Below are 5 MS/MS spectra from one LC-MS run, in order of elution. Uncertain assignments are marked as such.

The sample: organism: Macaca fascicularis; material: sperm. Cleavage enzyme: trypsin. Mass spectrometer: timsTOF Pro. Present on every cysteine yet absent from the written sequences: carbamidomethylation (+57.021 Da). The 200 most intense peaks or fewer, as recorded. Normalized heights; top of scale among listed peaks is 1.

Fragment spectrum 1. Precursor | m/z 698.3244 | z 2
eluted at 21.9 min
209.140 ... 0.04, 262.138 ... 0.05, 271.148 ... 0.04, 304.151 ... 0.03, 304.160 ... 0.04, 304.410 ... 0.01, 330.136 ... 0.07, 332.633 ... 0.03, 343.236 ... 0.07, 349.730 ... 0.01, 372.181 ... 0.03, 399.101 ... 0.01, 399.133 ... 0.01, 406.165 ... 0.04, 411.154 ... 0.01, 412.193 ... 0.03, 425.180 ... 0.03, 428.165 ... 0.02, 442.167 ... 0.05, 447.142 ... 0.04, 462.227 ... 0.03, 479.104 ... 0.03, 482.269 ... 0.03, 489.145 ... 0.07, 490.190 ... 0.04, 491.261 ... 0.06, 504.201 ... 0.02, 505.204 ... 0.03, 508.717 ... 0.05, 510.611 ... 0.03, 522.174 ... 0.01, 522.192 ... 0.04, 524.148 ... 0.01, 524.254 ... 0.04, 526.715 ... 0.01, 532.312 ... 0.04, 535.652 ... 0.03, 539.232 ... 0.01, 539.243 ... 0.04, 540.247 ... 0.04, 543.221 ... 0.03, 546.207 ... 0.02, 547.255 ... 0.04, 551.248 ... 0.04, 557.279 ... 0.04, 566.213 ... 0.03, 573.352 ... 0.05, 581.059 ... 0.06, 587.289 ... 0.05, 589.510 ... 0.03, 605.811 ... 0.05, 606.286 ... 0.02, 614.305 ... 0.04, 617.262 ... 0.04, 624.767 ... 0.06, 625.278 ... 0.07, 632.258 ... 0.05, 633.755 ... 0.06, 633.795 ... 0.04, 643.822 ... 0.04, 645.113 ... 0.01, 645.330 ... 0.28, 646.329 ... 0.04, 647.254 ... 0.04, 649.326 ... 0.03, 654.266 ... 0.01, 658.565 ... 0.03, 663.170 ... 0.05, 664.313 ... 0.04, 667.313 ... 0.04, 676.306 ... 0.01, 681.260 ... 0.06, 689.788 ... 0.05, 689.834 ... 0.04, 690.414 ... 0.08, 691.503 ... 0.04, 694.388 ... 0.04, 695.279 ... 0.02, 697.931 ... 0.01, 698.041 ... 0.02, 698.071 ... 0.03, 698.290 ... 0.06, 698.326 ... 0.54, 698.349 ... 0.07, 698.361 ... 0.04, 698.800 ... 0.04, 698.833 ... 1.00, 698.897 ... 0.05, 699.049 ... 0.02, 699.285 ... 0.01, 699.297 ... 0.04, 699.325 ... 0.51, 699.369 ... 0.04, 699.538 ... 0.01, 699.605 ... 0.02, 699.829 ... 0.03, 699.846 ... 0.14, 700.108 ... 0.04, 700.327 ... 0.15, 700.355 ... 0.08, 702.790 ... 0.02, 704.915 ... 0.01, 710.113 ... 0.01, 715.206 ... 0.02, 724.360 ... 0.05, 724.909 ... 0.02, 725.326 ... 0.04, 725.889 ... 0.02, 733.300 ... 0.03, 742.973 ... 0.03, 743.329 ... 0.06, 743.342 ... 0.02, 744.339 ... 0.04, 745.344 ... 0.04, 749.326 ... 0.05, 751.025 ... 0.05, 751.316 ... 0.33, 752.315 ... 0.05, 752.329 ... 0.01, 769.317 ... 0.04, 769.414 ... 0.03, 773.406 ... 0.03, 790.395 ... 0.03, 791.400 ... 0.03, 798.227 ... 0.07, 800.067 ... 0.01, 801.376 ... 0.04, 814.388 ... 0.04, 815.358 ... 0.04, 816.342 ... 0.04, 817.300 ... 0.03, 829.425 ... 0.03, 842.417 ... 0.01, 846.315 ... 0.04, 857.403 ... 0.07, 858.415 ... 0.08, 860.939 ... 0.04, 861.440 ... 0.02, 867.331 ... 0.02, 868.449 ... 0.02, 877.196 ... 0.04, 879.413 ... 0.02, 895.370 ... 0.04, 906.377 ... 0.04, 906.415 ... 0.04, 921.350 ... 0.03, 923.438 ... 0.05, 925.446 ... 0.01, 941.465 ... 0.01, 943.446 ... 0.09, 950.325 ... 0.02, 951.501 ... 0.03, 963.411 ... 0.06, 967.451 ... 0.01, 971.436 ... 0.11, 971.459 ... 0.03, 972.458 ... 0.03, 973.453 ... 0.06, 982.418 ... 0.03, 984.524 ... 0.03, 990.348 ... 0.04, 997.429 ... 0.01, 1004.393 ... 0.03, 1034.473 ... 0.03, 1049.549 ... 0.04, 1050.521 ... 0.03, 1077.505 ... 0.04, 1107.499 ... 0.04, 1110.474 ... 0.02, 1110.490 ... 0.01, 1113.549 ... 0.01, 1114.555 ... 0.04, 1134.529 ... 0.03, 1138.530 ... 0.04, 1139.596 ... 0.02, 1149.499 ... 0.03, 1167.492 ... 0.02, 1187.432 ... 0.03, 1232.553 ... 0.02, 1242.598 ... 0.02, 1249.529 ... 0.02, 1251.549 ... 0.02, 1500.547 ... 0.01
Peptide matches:
  YRPLDPDNYDK | fairly high
Modified residues: none
Error: -8.9 ppm
Backbone bonds with an ion: 6 of 10
Observed mass: 1394.634 Da
Assignments:
262.138: y(2)
539.243: y(4)
654.266: y(5)
751.316: y(6)
645.330: b(5)
857.403: b(7)
971.459: b(8)
1134.529: b(9)
1249.529: b(10)
625.278: b(10)++
733.300: y(6)-H2O
724.360: b(6)-H2O
698.326: prec++
646.329: b(5) M+1
752.315: y(6) M+1
972.458: b(8) M+1

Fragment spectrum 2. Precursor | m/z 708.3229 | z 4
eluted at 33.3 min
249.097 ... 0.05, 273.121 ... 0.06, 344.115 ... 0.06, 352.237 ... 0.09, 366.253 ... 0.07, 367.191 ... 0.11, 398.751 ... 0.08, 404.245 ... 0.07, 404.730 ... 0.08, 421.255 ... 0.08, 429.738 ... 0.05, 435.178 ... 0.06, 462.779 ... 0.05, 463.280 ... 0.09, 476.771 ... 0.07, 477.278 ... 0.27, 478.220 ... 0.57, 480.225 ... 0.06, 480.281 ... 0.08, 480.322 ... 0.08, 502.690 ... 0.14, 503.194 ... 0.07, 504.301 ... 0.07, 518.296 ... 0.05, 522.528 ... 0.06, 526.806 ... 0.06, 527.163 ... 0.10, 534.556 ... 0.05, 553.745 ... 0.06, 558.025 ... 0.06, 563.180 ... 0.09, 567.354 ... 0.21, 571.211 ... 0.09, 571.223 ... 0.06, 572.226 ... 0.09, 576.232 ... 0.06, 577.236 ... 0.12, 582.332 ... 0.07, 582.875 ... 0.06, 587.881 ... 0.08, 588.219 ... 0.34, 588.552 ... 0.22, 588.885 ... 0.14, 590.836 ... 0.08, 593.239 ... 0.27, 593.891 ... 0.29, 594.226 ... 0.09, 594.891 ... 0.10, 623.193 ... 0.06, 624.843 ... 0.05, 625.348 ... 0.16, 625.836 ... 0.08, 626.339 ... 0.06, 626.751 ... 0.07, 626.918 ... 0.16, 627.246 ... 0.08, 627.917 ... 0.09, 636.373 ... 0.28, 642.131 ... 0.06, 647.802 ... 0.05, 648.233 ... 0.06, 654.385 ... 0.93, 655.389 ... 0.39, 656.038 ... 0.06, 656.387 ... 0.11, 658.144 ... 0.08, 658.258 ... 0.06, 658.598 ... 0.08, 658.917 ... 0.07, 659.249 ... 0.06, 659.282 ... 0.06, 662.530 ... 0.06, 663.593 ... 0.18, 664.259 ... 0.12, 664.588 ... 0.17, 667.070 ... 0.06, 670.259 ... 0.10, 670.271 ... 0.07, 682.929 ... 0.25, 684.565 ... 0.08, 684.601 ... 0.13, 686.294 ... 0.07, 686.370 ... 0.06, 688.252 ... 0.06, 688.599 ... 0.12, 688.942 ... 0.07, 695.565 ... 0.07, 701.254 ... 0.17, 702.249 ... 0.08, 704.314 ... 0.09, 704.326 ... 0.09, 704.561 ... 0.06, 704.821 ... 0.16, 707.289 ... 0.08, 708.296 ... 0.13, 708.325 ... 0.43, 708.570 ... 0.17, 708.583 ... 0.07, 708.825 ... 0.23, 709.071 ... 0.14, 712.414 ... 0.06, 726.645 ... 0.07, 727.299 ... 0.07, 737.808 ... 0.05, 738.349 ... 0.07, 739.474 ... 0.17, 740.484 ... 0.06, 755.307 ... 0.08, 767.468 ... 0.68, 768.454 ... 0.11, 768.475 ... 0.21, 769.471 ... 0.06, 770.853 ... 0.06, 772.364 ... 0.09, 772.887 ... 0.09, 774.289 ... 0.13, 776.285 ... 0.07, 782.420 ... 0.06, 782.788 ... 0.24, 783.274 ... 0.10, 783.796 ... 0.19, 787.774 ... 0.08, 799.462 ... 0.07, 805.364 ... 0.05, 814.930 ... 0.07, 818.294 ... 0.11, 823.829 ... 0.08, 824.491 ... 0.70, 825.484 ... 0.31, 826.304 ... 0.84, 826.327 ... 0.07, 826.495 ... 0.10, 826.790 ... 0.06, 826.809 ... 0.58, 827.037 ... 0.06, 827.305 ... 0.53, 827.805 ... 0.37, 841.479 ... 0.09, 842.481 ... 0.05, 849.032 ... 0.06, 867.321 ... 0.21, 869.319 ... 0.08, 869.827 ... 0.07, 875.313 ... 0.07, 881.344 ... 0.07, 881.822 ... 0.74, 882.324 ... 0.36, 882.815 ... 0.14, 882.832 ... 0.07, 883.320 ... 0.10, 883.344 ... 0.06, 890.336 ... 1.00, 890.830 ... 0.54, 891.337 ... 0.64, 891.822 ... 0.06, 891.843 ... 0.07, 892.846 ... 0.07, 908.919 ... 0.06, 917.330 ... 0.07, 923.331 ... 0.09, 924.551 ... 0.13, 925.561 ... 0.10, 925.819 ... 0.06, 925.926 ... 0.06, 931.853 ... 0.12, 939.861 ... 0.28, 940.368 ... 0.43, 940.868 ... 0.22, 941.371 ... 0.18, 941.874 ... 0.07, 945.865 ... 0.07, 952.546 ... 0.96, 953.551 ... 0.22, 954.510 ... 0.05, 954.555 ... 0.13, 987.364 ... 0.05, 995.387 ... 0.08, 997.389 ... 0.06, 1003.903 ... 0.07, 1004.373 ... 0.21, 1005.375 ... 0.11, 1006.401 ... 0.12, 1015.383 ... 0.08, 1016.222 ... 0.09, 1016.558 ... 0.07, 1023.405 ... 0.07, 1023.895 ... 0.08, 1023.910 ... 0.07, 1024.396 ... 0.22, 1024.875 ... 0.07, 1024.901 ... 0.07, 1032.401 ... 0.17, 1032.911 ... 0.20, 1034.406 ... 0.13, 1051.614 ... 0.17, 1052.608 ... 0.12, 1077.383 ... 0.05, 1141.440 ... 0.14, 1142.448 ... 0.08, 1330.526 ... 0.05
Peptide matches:
  IRPISSIGQVQSYMEHHCNN[Deamidated]STDR | fairly high
Modified residues: deamidation on N20
Error: -10.5 ppm
Backbone bonds with an ion: 15 of 23
Observed mass: 2829.262 Da
Assignments:
478.220: y(4)
593.239: y(5)
867.321: y(7)
1004.373: y(8)
502.690: y(8)++
1141.440: y(9)
571.223: y(9)++
701.254: y(11)++
782.788: y(12)++
826.304: y(13)++
890.336: y(14)++
593.891: y(14)+++
939.861: y(15)++
626.918: y(15)+++
1003.903: y(16)++
1032.401: y(17)++
688.599: y(17)+++
755.307: y(19)+++
480.322: b(4)
567.354: b(5)
654.385: b(6)
767.468: b(7)
824.491: b(8)
952.546: b(9)
476.771: b(9)++
1051.614: b(10)
881.822: y(14)-NH3++
995.387: y(16)-NH3++
1023.405: y(17)-H2O++
636.373: b(6)-H2O
624.843: b(12)-H2O++
625.348: b(12)-NH3++
739.474: a(7)
924.551: a(9)
708.325: prec++++
527.163: HCNN[Deamidated] internal
503.194: y(8)++ M+1
594.226: y(14)+++ M+1
655.389: b(6) M+1
656.387: b(6) M+2
708.570: prec++++ M+1
708.825: prec++++ M+2
709.071: prec++++ M+3
740.484: a(7) M+1
768.475: b(7) M+1
769.471: b(7) M+2
882.324: y(14)-NH3++ M+1
882.832: y(14)-NH3++ M+2
890.830: y(14)++ M+1
891.337: y(14)++ M+2
891.843: y(14)++ M+3
925.561: a(9) M+1
940.368: y(15)++ M+1
940.868: y(15)++ M+2
941.371: y(15)++ M+3
953.551: b(9) M+1
954.555: b(9) M+2
1005.375: y(8) M+1
1023.910: y(17)-H2O++ M+1
1032.911: y(17)++ M+1
1052.608: b(10) M+1
1142.448: y(9) M+1

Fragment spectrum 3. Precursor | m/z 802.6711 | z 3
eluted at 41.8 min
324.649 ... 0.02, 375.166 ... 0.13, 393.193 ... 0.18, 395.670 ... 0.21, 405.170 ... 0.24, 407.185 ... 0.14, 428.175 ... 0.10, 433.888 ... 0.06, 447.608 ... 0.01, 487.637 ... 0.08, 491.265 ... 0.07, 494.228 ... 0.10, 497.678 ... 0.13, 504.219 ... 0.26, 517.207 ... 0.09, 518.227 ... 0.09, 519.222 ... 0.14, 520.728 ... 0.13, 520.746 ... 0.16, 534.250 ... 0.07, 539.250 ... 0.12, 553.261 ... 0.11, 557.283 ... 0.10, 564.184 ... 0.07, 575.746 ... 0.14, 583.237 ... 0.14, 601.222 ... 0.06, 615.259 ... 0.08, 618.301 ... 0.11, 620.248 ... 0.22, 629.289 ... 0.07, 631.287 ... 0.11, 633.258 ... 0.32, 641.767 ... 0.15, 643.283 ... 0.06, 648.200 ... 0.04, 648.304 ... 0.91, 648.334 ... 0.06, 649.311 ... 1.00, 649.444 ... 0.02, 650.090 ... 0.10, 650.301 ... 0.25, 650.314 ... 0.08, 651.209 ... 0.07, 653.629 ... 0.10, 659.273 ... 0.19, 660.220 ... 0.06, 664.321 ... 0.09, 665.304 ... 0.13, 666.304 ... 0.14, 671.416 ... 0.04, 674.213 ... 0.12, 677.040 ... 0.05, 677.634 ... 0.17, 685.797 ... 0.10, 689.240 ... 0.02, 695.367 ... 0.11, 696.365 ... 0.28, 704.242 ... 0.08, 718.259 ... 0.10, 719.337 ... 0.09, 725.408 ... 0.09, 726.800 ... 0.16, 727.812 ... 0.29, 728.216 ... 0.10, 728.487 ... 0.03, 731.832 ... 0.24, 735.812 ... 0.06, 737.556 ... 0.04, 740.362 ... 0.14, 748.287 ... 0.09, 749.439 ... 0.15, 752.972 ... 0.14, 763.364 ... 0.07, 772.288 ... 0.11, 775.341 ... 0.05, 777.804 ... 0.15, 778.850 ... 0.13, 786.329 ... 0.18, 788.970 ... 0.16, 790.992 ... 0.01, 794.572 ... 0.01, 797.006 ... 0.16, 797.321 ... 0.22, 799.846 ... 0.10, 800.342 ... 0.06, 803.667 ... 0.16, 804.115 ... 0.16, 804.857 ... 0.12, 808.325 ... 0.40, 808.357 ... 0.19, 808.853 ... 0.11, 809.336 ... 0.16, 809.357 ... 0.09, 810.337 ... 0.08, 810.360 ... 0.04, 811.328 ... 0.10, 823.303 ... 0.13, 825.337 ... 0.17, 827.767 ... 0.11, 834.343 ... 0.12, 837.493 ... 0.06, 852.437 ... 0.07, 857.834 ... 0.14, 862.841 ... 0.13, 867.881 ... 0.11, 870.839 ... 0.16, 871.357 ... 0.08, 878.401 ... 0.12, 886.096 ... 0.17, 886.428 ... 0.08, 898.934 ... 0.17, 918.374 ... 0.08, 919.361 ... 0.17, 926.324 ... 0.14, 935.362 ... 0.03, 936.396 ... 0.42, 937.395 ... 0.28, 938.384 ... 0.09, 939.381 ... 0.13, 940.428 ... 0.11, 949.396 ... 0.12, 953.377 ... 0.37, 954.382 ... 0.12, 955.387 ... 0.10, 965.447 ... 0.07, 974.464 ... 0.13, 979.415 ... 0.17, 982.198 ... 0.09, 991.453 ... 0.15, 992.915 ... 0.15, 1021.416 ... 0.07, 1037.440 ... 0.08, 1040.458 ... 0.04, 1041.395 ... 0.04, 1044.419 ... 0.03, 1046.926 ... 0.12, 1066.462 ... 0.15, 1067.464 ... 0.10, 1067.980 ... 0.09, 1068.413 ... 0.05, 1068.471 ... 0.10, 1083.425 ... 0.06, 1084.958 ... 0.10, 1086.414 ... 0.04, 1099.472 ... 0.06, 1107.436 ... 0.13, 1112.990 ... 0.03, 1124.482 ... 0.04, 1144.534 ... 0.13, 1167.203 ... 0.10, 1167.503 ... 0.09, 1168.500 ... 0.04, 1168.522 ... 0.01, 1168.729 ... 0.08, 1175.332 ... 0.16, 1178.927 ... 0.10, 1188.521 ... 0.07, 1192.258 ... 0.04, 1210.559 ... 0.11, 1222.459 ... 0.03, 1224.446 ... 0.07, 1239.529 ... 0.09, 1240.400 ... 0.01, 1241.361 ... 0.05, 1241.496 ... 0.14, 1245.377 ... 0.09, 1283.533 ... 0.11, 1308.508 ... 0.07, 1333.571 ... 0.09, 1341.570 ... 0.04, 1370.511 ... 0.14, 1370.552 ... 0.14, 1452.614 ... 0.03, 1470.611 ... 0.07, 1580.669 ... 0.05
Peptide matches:
  KDCIFCELTDSTQCPGTSMR | high
Modified residues: only the fixed ones
Error: -8.5 ppm
Backbone bonds with an ion: 11 of 19
Observed mass: 2404.991 Da
Assignments:
393.193: y(3)
494.228: y(4)
648.304: y(6)
808.357: y(7)
936.396: y(8)
1037.440: y(9)
519.222: y(9)++
1124.482: y(10)
1239.529: y(11)
620.248: y(11)++
664.321: b(5)
953.377: b(7)
1066.462: b(8)
1167.503: b(9)
641.767: b(10)++
1470.611: b(12)
735.812: b(12)++
799.846: b(13)++
631.287: y(6)-NH3
395.670: y(7)-H2O++
918.374: y(8)-H2O
919.361: y(8)-NH3
1107.436: y(10)-NH3
1222.459: y(11)-NH3
862.841: y(15)-H2O++
992.915: y(17)-H2O++
935.362: b(7)-H2O
575.746: b(9)-NH3++
633.258: b(10)-NH3++
1452.614: b(12)-H2O
726.800: b(12)-H2O++
1580.669: b(13)-H2O
870.839: b(14)-H2O++
871.357: b(14)-NH3++
797.006: prec-NH3+++
800.342: b(13)++ M+1
809.357: y(7) M+1
810.360: y(7) M+2
937.395: y(8) M+1
954.382: b(7) M+1
955.387: b(7) M+2
1067.464: b(8) M+1
1068.471: b(8) M+2
1168.500: b(9) M+1

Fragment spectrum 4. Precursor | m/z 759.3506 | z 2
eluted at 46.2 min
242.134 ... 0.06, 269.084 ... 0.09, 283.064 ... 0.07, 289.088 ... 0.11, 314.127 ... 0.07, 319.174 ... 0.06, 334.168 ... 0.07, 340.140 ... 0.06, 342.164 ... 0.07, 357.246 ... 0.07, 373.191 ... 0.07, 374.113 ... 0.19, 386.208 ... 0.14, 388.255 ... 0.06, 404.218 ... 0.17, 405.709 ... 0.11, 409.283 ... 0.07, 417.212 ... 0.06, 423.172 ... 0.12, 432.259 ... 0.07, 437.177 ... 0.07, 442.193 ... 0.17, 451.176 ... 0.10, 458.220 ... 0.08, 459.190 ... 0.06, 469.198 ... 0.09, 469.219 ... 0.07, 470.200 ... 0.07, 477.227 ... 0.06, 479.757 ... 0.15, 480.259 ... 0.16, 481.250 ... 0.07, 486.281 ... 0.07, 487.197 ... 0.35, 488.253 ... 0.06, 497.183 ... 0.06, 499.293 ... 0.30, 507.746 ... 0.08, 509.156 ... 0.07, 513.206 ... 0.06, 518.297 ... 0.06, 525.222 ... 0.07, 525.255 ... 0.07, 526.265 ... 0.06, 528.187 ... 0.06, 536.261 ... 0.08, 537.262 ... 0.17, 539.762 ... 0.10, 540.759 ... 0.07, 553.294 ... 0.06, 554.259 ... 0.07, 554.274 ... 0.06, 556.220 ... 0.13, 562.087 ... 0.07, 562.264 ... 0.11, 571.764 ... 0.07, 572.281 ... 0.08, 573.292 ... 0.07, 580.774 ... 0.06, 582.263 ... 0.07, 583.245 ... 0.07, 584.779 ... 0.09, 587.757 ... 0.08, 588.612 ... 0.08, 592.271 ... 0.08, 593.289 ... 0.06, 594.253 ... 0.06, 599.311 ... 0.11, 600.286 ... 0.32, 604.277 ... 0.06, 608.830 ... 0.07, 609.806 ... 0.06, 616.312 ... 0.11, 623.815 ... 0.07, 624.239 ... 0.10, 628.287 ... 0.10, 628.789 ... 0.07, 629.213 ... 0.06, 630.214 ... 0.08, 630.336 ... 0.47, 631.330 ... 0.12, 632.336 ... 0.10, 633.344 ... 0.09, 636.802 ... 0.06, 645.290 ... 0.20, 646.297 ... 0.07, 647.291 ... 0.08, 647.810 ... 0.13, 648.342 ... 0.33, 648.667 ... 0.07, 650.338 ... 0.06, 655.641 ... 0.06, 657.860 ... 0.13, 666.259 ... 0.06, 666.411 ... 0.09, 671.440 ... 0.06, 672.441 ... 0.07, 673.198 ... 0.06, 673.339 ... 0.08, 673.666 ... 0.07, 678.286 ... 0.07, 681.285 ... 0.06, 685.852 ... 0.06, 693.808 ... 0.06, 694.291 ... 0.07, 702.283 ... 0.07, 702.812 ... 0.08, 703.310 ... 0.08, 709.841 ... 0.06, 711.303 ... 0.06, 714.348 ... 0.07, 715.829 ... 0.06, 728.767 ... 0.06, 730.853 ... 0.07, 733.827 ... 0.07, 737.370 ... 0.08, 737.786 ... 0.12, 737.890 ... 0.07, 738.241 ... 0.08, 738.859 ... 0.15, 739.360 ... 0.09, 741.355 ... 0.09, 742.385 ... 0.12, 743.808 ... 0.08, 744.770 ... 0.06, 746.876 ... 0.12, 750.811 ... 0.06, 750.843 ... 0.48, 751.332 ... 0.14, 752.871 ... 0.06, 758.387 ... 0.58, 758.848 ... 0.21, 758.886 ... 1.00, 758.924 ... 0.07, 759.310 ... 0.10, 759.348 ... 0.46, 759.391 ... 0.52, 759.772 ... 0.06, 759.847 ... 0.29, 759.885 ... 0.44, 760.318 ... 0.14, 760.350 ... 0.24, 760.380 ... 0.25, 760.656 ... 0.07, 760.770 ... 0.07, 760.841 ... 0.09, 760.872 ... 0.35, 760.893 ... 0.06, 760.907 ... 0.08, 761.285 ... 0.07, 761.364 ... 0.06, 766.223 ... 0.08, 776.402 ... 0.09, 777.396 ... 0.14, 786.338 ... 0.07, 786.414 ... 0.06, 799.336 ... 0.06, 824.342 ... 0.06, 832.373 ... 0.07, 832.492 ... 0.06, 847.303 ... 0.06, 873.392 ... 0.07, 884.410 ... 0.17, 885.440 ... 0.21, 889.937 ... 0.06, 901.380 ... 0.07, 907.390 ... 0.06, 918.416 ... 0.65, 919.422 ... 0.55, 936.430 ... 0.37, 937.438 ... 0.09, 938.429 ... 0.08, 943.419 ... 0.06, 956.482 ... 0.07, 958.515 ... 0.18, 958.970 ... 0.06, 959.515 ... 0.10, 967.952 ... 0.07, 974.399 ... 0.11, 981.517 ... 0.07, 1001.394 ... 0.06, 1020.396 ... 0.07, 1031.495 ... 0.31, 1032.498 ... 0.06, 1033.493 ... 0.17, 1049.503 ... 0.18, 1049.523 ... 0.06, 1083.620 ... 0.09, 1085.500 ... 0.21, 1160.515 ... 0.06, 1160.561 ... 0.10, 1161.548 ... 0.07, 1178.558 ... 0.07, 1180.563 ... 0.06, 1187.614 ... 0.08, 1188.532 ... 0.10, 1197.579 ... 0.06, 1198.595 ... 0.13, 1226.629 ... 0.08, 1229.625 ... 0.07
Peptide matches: no confident match
Observed mass: 1516.687 Da

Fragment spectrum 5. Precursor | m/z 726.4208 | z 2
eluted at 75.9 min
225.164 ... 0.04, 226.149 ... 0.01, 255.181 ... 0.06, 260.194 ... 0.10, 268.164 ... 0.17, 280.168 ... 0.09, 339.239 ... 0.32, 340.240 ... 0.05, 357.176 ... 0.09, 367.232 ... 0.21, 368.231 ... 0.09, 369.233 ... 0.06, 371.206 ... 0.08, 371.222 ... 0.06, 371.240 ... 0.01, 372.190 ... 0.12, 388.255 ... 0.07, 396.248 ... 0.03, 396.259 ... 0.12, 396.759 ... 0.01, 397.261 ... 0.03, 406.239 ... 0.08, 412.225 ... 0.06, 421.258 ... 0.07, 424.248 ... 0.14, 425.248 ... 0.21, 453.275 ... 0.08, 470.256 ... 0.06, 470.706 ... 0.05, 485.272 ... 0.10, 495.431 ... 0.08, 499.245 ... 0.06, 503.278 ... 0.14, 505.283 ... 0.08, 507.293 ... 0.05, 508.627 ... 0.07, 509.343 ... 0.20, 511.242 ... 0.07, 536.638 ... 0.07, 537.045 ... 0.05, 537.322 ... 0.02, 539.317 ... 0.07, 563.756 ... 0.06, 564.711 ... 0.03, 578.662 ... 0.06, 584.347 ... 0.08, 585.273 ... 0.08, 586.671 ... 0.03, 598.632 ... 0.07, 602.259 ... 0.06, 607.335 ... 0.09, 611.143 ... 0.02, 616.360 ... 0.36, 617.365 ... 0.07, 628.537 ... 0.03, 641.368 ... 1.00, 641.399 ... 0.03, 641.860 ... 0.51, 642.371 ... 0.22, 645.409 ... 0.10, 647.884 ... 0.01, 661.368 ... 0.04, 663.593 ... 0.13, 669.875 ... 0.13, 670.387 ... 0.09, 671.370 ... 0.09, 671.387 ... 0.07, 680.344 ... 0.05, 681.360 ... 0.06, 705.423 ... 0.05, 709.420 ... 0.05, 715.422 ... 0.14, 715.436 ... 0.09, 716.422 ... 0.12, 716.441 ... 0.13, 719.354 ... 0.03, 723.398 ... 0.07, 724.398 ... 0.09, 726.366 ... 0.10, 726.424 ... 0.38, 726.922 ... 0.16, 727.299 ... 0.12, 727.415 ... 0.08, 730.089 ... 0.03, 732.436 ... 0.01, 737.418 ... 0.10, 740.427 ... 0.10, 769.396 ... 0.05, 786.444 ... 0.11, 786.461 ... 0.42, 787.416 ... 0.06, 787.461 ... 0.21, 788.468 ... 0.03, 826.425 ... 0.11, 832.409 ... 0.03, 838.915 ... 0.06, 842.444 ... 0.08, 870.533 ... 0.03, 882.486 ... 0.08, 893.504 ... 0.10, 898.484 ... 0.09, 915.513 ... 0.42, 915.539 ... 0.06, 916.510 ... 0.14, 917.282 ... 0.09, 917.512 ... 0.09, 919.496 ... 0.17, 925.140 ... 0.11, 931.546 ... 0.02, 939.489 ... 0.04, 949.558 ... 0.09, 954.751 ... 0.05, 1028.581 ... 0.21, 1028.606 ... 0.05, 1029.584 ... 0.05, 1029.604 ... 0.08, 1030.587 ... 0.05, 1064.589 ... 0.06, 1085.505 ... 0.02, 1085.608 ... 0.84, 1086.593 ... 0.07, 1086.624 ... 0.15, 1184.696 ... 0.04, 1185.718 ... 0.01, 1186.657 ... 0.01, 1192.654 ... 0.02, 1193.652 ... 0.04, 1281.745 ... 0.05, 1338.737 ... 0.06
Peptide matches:
  LGPVGIEAVLDQLK | high
Modified residues: none
Error: -8.6 ppm
Backbone bonds with an ion: 12 of 13
Observed mass: 1450.827 Da
Assignments:
260.194: y(2)
388.255: y(3)
503.278: y(4)
616.360: y(5)
715.436: y(6)
786.461: y(7)
915.513: y(8)
1028.606: y(9)
1085.608: y(10)
1184.696: y(11)
1281.745: y(12)
641.368: y(12)++
1338.737: y(13)
669.875: y(13)++
268.164: b(3)
367.232: b(4)
424.248: b(5)
737.418: b(8)
949.558: b(10)
1064.589: b(11)
1192.654: b(12)
371.222: y(3)-NH3
485.272: y(4)-H2O
898.484: y(8)-NH3
661.368: y(13)-NH3++
406.239: b(5)-H2O
931.546: b(10)-H2O
339.239: a(4)
396.259: a(5)
709.420: a(8)
726.424: prec++
357.176: LDQ internal
470.256: LDQL internal
340.240: a(4) M+1
397.261: a(5) M+1
617.365: y(5) M+1
726.922: prec++ M+1
787.461: y(7) M+1
788.468: y(7) M+2
916.510: y(8) M+1
917.512: y(8) M+2